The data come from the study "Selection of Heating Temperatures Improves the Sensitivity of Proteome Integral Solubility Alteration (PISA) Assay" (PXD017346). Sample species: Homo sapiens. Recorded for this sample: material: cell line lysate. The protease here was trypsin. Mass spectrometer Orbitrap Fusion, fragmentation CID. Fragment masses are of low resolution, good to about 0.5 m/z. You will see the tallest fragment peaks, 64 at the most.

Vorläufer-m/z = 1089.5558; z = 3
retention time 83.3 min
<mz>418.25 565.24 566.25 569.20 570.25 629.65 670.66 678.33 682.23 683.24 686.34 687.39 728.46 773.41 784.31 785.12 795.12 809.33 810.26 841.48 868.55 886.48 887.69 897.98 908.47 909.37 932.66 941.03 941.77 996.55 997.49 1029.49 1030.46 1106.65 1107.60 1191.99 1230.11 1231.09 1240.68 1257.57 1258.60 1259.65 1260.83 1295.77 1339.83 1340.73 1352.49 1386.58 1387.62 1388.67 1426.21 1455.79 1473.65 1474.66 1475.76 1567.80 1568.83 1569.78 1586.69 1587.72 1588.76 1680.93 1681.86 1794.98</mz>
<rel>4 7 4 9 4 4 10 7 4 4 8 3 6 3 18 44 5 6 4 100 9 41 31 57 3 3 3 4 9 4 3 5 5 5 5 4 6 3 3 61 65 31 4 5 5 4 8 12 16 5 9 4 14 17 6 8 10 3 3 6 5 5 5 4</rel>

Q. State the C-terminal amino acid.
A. Arginine, written R.

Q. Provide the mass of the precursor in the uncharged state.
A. Result 3265.646 Da; calc: (m/z − 1.00728) × 3.

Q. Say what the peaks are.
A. y3 +NER = 418.25 | y4 +F = 565.24 | y5 +L = 678.33 | y6 +M = 809.33 | y8 +GY = 1029.49 | y10 +PM = 1257.57 | y11 +E = 1386.58 | y12 +S = 1473.65 | y13 +I = 1586.69 | b4 = 686.34 | b5 +S = 773.41 | b6 +L = 886.48 | b9 +PEQ = 1240.68 | b10 +V = 1339.83 | b12 +DI = 1567.80 | b13 +I = 1680.93 | b14++ +I = 897.98 | b15++ +S = 941.03 | b3-H2O = 569.20 | b6-H2O = 868.55 | b16-H2O++ = 996.55 | y4 iso1 = 566.25 | b3-H2O iso1 = 570.25 | b4 iso1 = 687.39 | y6 iso1 = 810.26 | b13 iso1 = 1681.86

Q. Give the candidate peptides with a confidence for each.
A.
1. (+229.16)-VEEVSLPEQVDIIISEPMGYMLFNER (confidence 0.99)

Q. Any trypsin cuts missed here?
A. Zero missed sites.

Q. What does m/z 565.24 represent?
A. m/z: 565.24 | Ion: y4 | Description: the last 4 residues (FNER), charge 1+